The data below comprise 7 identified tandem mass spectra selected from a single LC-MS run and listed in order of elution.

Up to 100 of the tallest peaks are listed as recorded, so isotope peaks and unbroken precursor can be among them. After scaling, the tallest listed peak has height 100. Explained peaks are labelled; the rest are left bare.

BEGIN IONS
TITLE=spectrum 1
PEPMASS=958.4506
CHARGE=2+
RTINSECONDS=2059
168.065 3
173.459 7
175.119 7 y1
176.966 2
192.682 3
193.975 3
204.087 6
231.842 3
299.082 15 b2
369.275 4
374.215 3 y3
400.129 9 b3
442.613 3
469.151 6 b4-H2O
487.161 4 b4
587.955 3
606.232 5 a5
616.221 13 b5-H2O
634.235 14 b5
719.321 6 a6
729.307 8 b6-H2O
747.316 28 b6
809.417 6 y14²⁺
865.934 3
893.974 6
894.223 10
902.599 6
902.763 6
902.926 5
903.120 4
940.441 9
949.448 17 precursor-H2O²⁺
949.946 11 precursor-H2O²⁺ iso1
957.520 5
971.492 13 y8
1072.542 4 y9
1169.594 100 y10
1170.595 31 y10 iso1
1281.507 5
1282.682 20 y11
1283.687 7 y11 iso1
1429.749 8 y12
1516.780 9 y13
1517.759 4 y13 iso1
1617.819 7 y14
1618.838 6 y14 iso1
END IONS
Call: C[+58.0055]HTSFLPTPENKEQAR
Match probability: 0.90

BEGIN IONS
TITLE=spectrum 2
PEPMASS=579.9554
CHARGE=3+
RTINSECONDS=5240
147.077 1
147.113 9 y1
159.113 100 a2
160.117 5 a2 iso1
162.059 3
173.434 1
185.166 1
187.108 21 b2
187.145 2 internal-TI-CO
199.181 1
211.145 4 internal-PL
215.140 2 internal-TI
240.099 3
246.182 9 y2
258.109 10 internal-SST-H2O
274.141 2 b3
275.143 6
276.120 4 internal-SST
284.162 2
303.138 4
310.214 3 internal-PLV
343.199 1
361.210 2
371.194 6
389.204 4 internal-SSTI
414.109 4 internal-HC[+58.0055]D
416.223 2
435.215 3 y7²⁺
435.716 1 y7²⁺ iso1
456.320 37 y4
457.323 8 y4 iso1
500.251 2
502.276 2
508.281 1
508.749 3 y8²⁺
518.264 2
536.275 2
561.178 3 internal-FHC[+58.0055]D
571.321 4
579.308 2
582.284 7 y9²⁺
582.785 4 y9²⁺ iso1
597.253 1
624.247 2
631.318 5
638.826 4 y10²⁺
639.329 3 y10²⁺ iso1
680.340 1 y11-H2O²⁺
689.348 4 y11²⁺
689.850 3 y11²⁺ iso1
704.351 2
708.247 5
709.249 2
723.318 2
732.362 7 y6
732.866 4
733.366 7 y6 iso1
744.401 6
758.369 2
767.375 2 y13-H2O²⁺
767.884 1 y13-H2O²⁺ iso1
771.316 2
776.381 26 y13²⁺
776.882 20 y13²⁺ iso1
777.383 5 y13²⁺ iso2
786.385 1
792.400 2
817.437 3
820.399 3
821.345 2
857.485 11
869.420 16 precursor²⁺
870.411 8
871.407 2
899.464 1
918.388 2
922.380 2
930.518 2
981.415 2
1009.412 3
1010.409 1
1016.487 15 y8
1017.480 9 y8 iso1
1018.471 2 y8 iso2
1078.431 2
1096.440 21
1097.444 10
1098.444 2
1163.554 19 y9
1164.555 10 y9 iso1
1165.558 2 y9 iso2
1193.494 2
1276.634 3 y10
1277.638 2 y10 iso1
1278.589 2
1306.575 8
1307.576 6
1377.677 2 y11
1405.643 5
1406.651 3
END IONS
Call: SVSSTIFFHC[+58.0055]DPLVK
Match probability: 0.90

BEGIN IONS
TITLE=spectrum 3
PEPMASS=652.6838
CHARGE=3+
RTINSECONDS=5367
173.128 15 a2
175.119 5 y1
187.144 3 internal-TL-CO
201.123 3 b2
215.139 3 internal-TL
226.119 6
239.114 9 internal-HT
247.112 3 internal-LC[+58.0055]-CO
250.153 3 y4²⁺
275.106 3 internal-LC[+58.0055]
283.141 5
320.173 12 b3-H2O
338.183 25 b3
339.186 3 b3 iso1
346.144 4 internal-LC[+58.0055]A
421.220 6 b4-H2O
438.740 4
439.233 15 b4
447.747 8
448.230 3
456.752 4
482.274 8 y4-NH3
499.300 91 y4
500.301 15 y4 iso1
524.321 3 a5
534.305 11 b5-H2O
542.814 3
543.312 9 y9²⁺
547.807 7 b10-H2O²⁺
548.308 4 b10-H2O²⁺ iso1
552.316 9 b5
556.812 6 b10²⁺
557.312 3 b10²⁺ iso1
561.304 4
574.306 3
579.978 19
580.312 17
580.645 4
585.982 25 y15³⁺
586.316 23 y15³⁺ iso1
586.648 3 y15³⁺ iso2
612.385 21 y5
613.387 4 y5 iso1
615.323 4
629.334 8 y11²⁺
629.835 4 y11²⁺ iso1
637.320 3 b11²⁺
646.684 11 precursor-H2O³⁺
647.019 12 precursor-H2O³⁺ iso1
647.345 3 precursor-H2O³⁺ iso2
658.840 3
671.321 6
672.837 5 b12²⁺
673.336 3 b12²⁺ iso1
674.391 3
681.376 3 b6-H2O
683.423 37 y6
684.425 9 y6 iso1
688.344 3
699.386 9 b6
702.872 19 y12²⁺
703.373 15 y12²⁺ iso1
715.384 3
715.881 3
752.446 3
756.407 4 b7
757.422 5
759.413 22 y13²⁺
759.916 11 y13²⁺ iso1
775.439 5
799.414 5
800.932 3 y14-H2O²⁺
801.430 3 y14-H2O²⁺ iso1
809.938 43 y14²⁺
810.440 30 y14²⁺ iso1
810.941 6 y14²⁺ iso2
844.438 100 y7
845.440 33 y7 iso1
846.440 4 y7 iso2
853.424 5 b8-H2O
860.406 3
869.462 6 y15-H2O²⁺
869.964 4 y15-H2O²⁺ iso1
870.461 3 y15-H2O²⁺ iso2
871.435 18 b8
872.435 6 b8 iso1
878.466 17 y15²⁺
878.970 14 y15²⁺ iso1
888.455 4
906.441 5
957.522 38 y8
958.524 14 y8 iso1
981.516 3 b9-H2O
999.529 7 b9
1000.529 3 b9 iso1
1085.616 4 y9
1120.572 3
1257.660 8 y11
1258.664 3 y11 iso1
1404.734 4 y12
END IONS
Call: SLHTLFGDKLC[+58.0055]AIPNLR
Match probability: 0.90

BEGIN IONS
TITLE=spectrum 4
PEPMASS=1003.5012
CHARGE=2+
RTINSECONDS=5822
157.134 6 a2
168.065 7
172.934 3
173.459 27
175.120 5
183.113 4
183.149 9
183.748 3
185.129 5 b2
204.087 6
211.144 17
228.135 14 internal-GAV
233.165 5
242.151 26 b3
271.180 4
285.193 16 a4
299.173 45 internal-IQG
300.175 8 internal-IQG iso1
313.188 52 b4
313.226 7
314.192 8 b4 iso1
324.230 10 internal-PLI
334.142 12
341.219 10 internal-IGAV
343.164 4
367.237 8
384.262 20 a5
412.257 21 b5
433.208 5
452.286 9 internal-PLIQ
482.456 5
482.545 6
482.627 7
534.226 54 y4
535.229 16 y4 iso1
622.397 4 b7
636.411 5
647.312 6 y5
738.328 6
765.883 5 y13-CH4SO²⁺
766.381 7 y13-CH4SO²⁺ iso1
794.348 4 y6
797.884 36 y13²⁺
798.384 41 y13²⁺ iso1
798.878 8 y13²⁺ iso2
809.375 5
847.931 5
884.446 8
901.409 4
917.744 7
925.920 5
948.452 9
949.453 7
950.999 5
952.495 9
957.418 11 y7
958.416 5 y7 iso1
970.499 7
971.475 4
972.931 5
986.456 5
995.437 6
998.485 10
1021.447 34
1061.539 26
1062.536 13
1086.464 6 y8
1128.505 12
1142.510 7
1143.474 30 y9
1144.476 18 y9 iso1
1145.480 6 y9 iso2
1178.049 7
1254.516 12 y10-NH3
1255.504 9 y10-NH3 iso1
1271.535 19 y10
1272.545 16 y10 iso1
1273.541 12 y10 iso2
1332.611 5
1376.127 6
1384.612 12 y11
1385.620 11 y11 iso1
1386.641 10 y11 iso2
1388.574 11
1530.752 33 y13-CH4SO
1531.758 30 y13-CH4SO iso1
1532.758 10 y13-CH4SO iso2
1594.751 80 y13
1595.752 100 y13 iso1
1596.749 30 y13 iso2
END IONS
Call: AIGAVPLIQGEYM[+15.9949]IPC[+58.0055]EK
Match probability: 0.90

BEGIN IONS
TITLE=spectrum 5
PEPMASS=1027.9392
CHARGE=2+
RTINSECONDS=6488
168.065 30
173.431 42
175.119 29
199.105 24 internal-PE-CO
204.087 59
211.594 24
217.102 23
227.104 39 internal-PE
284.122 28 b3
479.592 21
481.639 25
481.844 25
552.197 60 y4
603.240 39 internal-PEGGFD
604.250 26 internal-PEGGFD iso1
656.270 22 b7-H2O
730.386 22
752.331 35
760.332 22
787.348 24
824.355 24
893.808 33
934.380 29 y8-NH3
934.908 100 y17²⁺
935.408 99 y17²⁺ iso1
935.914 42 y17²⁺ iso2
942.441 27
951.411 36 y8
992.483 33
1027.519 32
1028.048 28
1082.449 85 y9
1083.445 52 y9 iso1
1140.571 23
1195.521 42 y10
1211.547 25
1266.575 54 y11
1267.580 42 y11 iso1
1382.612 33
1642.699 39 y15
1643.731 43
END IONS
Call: DAPEGGFDAIMQATVC[+58.0055]DEK
Match probability: 0.90

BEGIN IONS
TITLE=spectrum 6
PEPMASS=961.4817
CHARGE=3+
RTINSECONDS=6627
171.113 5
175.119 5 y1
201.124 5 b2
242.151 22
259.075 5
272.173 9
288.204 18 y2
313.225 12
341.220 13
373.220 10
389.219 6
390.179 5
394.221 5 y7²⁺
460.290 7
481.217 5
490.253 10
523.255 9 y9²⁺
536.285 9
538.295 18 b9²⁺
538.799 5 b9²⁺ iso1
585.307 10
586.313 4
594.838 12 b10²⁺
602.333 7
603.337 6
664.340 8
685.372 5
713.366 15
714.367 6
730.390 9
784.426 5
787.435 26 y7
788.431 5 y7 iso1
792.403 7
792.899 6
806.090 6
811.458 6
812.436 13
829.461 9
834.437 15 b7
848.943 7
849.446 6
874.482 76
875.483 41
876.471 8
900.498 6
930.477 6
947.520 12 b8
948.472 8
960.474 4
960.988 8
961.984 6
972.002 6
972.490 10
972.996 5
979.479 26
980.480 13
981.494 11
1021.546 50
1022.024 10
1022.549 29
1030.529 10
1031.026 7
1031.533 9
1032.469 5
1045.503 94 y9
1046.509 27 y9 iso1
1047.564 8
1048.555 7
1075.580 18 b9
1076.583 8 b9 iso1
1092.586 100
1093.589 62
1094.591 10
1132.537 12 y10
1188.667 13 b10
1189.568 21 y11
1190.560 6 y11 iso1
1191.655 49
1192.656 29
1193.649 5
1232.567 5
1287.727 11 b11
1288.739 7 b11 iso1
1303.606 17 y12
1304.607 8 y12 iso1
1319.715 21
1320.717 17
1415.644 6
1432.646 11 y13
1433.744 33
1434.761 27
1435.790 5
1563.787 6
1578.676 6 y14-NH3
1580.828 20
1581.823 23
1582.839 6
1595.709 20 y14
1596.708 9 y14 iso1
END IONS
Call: LSYKDQVLQLVYENGSPC[+58.0055]PSLSDLR
Match probability: 0.90
Likely interfering peptide: LGAVFNQVAFPLQYTPR [z=2] - 171.113: b2, 242.151: b3, 272.173: y2, 341.220: b4, 373.220: y3, 536.285: y4, 602.333: b6, 664.340: y5, 730.390: b7, 829.461: b8, 874.482: y7, 900.498: b9, 1021.546: y8, 1047.564: b10, 1092.586: y9, 1191.655: y10, 1319.715: y11, 1433.744: y12, 1580.828: y13

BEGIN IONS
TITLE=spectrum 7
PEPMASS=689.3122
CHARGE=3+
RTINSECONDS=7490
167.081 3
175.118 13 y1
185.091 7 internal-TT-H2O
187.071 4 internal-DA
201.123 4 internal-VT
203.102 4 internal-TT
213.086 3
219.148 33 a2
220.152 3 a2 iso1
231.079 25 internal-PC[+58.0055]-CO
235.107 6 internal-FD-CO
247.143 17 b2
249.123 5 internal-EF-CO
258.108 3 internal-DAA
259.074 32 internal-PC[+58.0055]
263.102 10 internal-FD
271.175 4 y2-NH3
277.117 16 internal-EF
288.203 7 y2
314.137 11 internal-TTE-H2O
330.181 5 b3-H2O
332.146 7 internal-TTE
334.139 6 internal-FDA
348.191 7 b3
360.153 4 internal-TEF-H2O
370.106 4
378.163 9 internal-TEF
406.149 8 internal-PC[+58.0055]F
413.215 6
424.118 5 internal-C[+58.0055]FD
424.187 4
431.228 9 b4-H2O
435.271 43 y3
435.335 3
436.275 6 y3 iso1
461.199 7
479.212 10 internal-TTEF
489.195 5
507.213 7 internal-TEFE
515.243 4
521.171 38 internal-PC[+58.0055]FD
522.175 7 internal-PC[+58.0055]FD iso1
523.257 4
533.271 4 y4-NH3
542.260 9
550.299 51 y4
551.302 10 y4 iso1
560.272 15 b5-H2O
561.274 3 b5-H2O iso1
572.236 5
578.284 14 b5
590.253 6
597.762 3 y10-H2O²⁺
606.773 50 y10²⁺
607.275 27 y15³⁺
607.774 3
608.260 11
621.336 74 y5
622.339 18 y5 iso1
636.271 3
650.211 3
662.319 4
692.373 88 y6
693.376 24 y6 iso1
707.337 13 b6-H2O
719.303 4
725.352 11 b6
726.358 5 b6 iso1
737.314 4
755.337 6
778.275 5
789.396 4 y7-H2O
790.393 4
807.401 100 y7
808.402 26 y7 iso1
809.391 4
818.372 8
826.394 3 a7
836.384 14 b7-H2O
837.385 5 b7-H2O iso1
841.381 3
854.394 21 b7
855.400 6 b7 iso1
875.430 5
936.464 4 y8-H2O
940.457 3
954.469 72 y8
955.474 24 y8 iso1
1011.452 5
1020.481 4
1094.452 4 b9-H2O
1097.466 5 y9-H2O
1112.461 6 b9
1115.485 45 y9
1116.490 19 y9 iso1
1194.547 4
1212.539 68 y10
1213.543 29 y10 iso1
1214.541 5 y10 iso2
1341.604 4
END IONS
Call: FVTTEFEPC[+58.0055]FDAADFIR
Match probability: 0.90

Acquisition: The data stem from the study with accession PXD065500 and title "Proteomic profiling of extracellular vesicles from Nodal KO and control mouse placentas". The material is from Mus musculus. Proteins were digested with trypsin. Analysis was carried out on Orbitrap Fusion.